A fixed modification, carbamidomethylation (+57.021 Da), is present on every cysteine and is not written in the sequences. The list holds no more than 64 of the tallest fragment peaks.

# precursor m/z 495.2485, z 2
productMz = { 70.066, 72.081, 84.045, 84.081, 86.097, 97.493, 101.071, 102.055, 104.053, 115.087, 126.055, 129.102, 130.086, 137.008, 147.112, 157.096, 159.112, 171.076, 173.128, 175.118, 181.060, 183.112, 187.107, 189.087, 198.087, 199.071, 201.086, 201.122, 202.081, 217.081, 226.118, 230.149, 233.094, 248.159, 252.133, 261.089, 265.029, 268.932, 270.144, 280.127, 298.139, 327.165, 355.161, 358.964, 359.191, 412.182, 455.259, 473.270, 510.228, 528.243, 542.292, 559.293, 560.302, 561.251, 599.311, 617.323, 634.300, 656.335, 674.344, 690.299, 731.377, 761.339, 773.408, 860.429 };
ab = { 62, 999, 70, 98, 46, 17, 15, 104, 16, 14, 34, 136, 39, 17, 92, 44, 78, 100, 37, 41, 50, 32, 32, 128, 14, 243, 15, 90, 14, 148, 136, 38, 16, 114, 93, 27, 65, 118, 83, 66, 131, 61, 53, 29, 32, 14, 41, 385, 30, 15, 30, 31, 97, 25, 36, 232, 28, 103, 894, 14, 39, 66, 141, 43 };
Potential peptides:
* ESVGGSPQTK - 99%
Elemental formula: C40H68N12O17 | Calculated mass: 988.4825 Da | Explained intensity: 79% | Backbone bonds with an ion: 7 of 9 | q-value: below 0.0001 | Precursor neutral mass: 988.482 Da
Peak assignments:
* 72.081 = Imm-V
* 674.344 = y7
* 473.270 = y4
* 199.071 = b2-H2O
* 617.323 = y6
* 217.081 = b2
* 773.408 = y8
* 129.102 = y1-H2O
* 226.118 = int. PQ
* 298.139 = b3-H2O
* 189.087 = a2
* 248.159 = y2
* 102.055 = a1
* 656.335 = y7-H2O
* 84.081 = Imm-K-NH3
* 560.302 = y5
* 147.112 = y1
* 159.112 = int. SV-CO
* 84.045 = Imm-E-H2O
* 70.066 = Imm-P
* 327.165 = int. PQT
* 355.161 = b4-H2O
* 157.096 = int. VG
* 455.259 = y4-H2O
* 130.086 = y1-NH3
* 230.149 = y2-H2O
* 599.311 = y6-H2O
* 187.107 = int. SV
* 359.191 = y3-NH3
* 542.292 = y5-H2O
* 101.071 = Imm-Q
* 412.182 = b5-H2O
* 202.081 = int. GGS

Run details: The study covers Macaca mulatta and Rattus norvegicus. Cleavage enzyme: trypsin. Instrument used: Q Exactive.